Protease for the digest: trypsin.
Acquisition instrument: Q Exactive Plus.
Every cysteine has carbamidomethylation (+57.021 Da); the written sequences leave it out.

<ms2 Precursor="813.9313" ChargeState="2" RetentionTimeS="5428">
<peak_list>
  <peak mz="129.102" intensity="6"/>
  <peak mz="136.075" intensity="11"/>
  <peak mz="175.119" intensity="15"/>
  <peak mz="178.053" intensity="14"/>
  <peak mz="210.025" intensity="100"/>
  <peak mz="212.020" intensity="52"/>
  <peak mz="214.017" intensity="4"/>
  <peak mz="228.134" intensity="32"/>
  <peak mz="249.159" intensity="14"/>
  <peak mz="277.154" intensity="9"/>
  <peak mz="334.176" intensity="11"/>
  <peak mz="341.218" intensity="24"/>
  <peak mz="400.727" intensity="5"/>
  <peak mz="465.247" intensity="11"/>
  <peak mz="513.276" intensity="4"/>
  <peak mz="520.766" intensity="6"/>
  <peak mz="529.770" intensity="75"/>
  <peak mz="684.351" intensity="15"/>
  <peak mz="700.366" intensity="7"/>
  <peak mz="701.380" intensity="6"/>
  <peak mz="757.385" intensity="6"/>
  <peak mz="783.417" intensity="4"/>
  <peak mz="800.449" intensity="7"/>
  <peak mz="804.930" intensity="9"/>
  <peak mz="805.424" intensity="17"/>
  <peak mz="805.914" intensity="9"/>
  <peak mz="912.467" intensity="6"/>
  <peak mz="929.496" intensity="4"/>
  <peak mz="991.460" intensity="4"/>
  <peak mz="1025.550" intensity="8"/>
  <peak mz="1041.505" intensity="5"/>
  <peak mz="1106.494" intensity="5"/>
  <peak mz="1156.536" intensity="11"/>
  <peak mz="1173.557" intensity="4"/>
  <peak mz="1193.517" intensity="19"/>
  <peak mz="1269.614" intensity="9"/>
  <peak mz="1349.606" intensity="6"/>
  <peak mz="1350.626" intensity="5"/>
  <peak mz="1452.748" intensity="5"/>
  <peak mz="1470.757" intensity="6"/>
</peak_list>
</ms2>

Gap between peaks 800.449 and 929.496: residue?
For a gap of 129.047, the match is glutamate (E), with residue mass 129.043.

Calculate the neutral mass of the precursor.
Using (m/z − 1.00728) × 2, the mass is 1625.848 Da.

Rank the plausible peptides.
INLLDEEVGAGGQRR
Estimated confidence: 99%

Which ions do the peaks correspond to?
175.119,y(1)+
701.380,y(7)+
800.449,y(8)+
400.727,y(8)++
929.496,y(9)+
465.247,y(9)++
529.770,y(10)++
1173.557,y(11)+
700.366,y(13)++
757.385,y(14)++
228.134,b(2)+
341.218,b(3)+
1452.748,b(14)+
684.351,y(7)-NH3+
783.417,y(8)-NH3+
912.467,y(9)-NH3+
1041.505,y(10)-NH3+
520.766,y(10)-H2O++
1156.536,y(11)-NH3+
1269.614,y(12)-NH3+
804.930,precursor-H2O++
805.424,precursor-NH3++

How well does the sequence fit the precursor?
Calc. m/z 813.9315, error -0.3 ppm.

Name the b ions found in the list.
b2, b3 and b14.